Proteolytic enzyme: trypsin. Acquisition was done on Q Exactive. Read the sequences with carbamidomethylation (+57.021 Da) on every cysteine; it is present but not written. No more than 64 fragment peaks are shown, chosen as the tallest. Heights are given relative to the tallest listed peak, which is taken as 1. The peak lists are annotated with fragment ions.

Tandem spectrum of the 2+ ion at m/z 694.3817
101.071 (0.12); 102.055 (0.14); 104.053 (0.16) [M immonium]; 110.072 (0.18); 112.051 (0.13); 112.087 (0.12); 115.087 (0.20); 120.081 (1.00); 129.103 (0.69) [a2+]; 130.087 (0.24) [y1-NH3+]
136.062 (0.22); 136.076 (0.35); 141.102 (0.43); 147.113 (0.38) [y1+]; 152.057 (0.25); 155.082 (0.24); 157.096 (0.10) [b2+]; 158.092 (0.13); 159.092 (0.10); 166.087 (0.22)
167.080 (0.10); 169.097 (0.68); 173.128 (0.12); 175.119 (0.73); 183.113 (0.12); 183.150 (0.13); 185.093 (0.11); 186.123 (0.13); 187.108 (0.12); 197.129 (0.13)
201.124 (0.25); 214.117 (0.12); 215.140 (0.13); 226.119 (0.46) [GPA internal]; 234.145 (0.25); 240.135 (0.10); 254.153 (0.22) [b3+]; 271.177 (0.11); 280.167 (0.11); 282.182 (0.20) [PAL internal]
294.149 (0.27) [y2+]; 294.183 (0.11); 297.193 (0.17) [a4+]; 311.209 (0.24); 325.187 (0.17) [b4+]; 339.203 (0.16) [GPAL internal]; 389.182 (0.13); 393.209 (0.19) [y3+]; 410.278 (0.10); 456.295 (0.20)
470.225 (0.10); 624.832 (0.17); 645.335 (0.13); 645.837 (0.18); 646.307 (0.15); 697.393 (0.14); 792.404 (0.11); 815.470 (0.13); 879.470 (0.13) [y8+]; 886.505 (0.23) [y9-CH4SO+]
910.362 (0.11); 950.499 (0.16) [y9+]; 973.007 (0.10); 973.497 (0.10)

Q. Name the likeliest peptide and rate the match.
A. VGPALATGNTIVM(+15.99)K
Probability correct: 99%